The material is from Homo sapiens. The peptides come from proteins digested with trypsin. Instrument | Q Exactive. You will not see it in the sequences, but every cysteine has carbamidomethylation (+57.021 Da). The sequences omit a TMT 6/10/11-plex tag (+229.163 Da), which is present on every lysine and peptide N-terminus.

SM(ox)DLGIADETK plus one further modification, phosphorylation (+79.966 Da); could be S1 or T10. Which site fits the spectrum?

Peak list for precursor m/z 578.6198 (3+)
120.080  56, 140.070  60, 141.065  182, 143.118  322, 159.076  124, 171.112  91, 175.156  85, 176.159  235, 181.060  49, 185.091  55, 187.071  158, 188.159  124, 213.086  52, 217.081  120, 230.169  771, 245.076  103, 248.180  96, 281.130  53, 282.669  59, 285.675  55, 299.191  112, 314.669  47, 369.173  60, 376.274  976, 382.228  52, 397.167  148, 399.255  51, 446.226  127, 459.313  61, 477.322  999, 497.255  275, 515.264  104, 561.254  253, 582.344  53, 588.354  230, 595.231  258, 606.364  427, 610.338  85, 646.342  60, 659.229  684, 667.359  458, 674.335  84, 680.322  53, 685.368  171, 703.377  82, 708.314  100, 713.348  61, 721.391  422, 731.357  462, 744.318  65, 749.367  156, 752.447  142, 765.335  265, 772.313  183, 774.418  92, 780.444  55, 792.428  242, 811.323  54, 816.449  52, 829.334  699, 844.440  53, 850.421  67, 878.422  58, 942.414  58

S1 is the modified position, so the peptide reads S(ph)M(ox)DLGIADETK. A fit to y2 at 477.322, b3 at 659.229 and b5 at 829.334 is obtained with S1 and not with T10.

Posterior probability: 0.99
Peak annotations: 477.322 y2; 376.274 y1; 230.169 intact tag; 829.334 b5; 659.229 b3; 731.357 b5-H3PO4; 606.364 y3; 721.391 y4; 143.118 internal LG-CO; 765.335 b5-CH4SO; 595.231 b3-CH4SO; 561.254 b3-H3PO4; 792.428 y5; 588.354 y3-H2O; 772.313 b4; 187.071 internal AD; 397.167 b1; 446.226 b2-H3PO4; 159.076 internal AD-CO; 217.081 internal DE-CO; 245.076 internal DE; 708.314 b4-CH4SO; 774.418 y5-H2O; 171.112 internal LG; 674.335 b4-H3PO4; 703.377 y4-H2O; 744.318 a4; 459.313 y2-H2O; 369.173 a1; 878.422 b6-CH4SO; 942.414 b6; 811.323 b5-H2O; 844.440 b6-H3PO4